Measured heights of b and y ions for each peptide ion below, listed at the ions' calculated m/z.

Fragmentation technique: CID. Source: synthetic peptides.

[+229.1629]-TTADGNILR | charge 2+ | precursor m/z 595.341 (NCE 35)
175.119 5 y_1+
288.203 1 y_2+
331.218 5 b_1+
401.287 1 y_3+
432.266 4 b_2+
503.303 6 b_3+
572.352 100 y_5+
618.330 79 b_4+
675.351 3 b_5+
687.378 5 y_6+
758.416 5 y_7+
789.394 22 b_6+
859.463 13 y_8+
902.478 19 b_7+
1015.562 16 b_8+

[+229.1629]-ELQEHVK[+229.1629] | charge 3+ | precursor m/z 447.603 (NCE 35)
306.705 32 y_3++
359.213 10 b_1+
371.226 3 y_4++
376.276 100 y_1+
433.732 92 b_5++
435.256 8 y_5++
472.297 12 b_2+
475.344 82 y_2+
483.266 20 b_6++
491.798 5 y_6++
600.355 22 b_3+
612.403 12 y_3+
729.398 48 b_4+
741.446 3 y_4+
866.457 2 b_5+

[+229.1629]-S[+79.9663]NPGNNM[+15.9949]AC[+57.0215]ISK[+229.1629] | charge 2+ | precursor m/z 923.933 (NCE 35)
376.276 43 y_1+
397.169 25 b_1+
463.308 42 y_2+
511.211 27 b_2+
576.392 17 y_3+
591.794 2 y_8++
608.264 2 b_3+
620.305 1 y_9++
665.286 12 b_4+
668.831 19 y_10++
725.853 22 y_11++
736.422 75 y_4+
779.329 21 b_5+
807.460 33 y_5+
893.372 81 b_6+
954.495 18 y_6+
1040.407 9 b_7+
1068.538 28 y_7+
1111.444 13 b_8+
1182.581 8 y_8+
1239.602 9 y_9+
1271.475 10 b_9+
1336.655 100 y_10+
1384.559 16 b_10+
1450.698 42 y_11+
1471.591 15 b_11+

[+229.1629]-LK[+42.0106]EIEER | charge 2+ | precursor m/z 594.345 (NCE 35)
175.119 17 y_1+
273.648 2 y_4++
304.162 43 y_2+
343.254 14 b_1+
378.247 2 b_4++
423.222 1 y_6++
433.204 7 y_3+
442.768 2 b_5++
507.289 2 b_6++
513.360 24 b_2+
546.288 43 y_4+
642.402 70 b_3+
675.331 13 y_5+
755.486 45 b_4+
845.436 33 y_6+
884.529 100 b_5+
1013.572 81 b_6+

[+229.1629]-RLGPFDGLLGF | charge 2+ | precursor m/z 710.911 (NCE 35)
336.192 2 y_3+
386.271 4 b_1+
400.753 1 b_5++
449.276 2 y_4+
458.266 100 b_6++
486.777 7 b_7++
499.355 2 b_2+
506.297 1 y_5+
543.319 26 b_8++
556.377 3 b_3+
599.861 25 b_9++
628.372 28 b_10++
800.498 1 b_5+
915.525 12 b_6+
972.546 2 b_7+
1085.630 7 b_8+
1198.715 2 b_9+

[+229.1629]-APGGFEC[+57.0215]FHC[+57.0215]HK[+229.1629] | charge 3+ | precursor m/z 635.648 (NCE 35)
188.642 1 y_1++
257.171 4 y_2++
301.207 18 b_1+
337.186 7 y_3++
376.276 35 y_1+
398.260 1 b_2+
405.716 17 y_4++
455.282 2 b_3+
479.250 7 y_5++
512.303 10 b_4+
513.335 64 y_2+
559.265 36 y_6++
616.790 25 b_9++
623.787 8 y_7++
659.371 11 b_5+
673.365 56 y_3+
696.805 39 b_10++
725.831 5 y_9++
754.342 6 y_10++
765.334 17 b_11++
788.414 23 b_6+
802.869 100 y_11++
810.424 16 y_4+
948.445 14 b_7+
957.493 3 y_5+
1095.513 33 b_8+
1117.523 5 y_6+
1232.572 3 b_9+

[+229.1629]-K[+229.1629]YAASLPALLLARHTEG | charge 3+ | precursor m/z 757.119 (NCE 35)
294.218 3 b_1++
306.130 3 y_3+
375.749 9 b_2++
392.209 1 y_7++
411.268 16 b_3++
443.188 3 y_4+
446.786 20 b_4++
448.751 10 y_8++
490.302 82 b_5++
505.293 2 y_9++
546.845 100 b_6++
587.428 27 b_1+
589.338 28 y_11++
595.371 27 b_7++
599.290 16 y_5+
630.889 64 b_8++
645.880 17 y_12++
670.327 47 y_6+
687.431 58 b_9++
689.396 30 y_13++
724.915 34 y_14++
743.974 26 b_10++
750.491 1 b_2+
760.433 2 y_15++
783.411 33 y_7+
800.516 12 b_11++
821.529 4 b_3+
836.034 7 b_12++
841.965 9 y_16++
892.566 12 b_4+
896.495 37 y_8+
914.085 32 b_13++
979.598 14 b_5+
982.614 19 b_14++
1009.579 14 y_9+
1033.138 4 b_15++
1080.616 9 y_10+
1092.682 19 b_6+
1097.659 2 b_16++
1177.669 60 y_11+
1189.734 1 b_7+
1260.772 1 b_8+
1290.753 1 y_12+
1373.856 1 b_9+
1377.785 1 y_13+

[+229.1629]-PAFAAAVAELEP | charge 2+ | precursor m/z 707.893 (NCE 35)
398.260 20 b_2+
487.240 10 y_4+
545.328 20 b_3+
558.277 40 y_5+
616.366 30 b_4+
657.345 70 y_6+
687.403 20 b_5+
758.440 40 b_6+
857.508 100 b_7+
928.545 50 b_8+
1057.588 40 b_9+
1170.672 50 b_10+
1299.715 40 b_11+

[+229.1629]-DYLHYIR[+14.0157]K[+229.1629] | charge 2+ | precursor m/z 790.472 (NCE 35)
345.197 24 b_1+
376.276 32 y_1+
461.237 5 b_5++
480.303 14 y_5++
508.260 18 b_2+
536.845 4 y_6++
546.393 17 y_2+
602.837 8 b_7++
618.377 100 y_7++
621.345 23 b_3+
659.477 30 y_3+
758.403 85 b_4+
822.540 20 y_4+
921.467 17 b_5+
959.599 23 y_5+
1034.551 13 b_6+
1072.683 15 y_6+
1204.668 17 b_7+
1235.746 23 y_7+